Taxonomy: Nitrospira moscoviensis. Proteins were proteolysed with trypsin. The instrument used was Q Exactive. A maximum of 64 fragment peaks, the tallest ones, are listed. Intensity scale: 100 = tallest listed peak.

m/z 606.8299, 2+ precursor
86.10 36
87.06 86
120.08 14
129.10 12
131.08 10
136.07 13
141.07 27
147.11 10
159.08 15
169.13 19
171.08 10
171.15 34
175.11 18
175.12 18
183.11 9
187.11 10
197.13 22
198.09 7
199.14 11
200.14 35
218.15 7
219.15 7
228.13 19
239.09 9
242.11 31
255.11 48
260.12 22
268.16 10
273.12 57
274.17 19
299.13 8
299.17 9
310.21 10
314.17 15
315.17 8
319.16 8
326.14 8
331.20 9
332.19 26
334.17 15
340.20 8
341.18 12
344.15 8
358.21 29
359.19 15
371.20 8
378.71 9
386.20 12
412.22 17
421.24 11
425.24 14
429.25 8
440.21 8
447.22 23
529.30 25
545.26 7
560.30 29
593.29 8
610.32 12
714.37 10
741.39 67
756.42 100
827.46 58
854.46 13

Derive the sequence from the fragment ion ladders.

Precursor (2+) at m/z 606.8299: neutral mass 1211.645 Da.

y series read C-terminus first; origin at water plus a proton (19.018):
y1 147.11: +128.09 = K
y2 218.15: +71.04 = A
y3 332.19: +114.04 = N
y4 447.22: +115.03 = D
y5 560.30: +113.08 = L/I
y7 756.42: +196.12 = a gap consistent with P + V
y8 827.46: +71.04 = A
Remaining mass between the last y ion and MH+: 385.19 = a gap that this step does not resolve

In the b series, reading runs from the N-terminus and begins at a proton (1.007):
b2 159.08: +158.07 = a gap consistent with A + S, or G + T
b3 273.12: +114.04 = N
b4 386.20: +113.08 = L/I

From these steps alone: {158.07}NLA{196.12}LDNAK. Read L as L or I.

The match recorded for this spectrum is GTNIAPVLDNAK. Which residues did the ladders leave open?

158.07 = GT (calculated 158.069)
196.12 = PV (calculated 196.121)
The peptide's calculated mass is 1211.651 Da.

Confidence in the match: confident
Marked peaks:
  86.10 Imm-L/I
  87.06 Imm-N
  129.10 y1-H2O
  131.08 a2
  141.07 b2-H2O
  147.11 y1
  159.08 b2
  200.14 y2-H2O
  218.15 y2
  255.11 b3-H2O
  268.16 internal APV
  273.12 b3
  299.17 internal NIA
  310.21 internal PVL
  315.17 y3-NH3
  332.19 y3
  358.21 a4
  378.71 y7²⁺
  386.20 b4
  425.24 internal PVLD
  440.21 b5-NH3
  447.22 y4
  560.30 y5
  610.32 internal PVLDNA
  756.42 y7
  827.46 y8